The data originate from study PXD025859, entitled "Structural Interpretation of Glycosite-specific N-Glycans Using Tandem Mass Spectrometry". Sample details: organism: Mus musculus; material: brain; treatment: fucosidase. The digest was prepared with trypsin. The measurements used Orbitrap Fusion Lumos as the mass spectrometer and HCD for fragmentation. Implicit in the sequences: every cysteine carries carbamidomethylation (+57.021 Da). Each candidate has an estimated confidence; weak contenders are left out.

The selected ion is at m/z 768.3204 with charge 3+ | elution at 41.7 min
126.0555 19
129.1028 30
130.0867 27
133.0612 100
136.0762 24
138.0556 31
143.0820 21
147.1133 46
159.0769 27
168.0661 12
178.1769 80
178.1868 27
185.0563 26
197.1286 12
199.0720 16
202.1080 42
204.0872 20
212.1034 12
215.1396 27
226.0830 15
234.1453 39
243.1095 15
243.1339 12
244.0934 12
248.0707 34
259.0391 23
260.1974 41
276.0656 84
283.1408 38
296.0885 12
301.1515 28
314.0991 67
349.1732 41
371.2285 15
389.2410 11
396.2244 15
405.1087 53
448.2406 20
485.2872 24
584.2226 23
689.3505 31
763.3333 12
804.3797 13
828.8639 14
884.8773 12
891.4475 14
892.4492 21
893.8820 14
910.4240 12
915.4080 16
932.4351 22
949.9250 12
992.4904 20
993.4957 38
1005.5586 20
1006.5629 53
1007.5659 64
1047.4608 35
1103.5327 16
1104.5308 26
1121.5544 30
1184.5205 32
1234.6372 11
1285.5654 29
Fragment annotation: 147.1133 is y1, 260.1974 is y2, 389.2410 is y3, 689.3505 is y6, 804.3797 is y7, 932.4351 is y8, 1047.4608 is y9, 1184.5205 is y10, 1285.5654 is y11, 828.8639 is y14²⁺, 949.9250 is y16²⁺, 276.0656 is b2, 405.1087 is b3, 129.1028 is y1-H2O, 130.0867 is y1-NH3, 371.2285 is y3-H2O, 915.4080 is y8-NH3, 763.3333 is y13-NH3²⁺, 884.8773 is y15-NH3²⁺, 248.0707 is a2
Suggested sequence: DCELENQETHDQDGNEELK (confident)
PTMs: only the fixed ones
Calculated monoisotopic mass: 2301.9292 Da
Share of listed intensity explained: 32%
Protein: SAFB-like transcription modulator (Sltm, Q8CH25)
Location: 106-124
Taxon: Mus musculus
Residues the ladder does not order: D1-C2, L4-E5, N6-E8, G14-E16